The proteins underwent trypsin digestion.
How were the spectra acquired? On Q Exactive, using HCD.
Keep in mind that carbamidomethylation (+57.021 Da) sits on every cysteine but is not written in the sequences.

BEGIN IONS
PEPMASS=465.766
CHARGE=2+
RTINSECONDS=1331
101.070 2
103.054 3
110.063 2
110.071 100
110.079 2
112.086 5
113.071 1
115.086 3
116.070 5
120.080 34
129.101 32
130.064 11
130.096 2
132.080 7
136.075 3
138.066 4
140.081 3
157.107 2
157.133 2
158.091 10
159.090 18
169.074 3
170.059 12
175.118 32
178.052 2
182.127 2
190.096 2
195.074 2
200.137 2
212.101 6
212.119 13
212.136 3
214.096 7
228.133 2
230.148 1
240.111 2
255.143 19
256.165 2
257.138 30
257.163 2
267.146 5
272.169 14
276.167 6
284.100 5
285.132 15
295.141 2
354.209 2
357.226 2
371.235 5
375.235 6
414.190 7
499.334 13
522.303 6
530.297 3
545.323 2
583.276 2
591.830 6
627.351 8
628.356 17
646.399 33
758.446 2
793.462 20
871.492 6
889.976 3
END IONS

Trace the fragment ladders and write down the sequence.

Neutral precursor mass: 929.517 Da, from m/z 465.766 at charge 2+.

Series: y; read from: C-terminus; start: water plus a proton (19.018):
y1 175.118: +156.100 = R
y2 272.169: +97.051 = P
y3 371.235: +99.066 = V
y4 499.334: +128.099 = K
y5 646.399: +147.065 = F
y6 793.462: +147.063 = F
Going from the last y ion to the whole peptide (MH+): 137.06 = H

The matched peptide is HFFKVPR, calculated mass 929.524 Da.

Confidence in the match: 0.99
Ions assigned: 110.071 -> Imm-H, 120.080 -> Imm-F, 646.399 -> y5, 175.118 -> y1, 257.138 -> a2, 793.462 -> y6, 255.143 -> y2-NH3, 285.132 -> b2, 272.169 -> y2, 499.334 -> y4, 158.091 -> y1-NH3, 414.190 -> b3-H2O, 522.303 -> internal FFKV, 375.235 -> internal FKV, 276.167 -> internal FK, 371.235 -> y3, 267.146 -> internal FF-CO, 112.086 -> Imm-R-NH3, 157.107 -> y1-H2O, 354.209 -> y3-NH3, 295.141 -> internal FF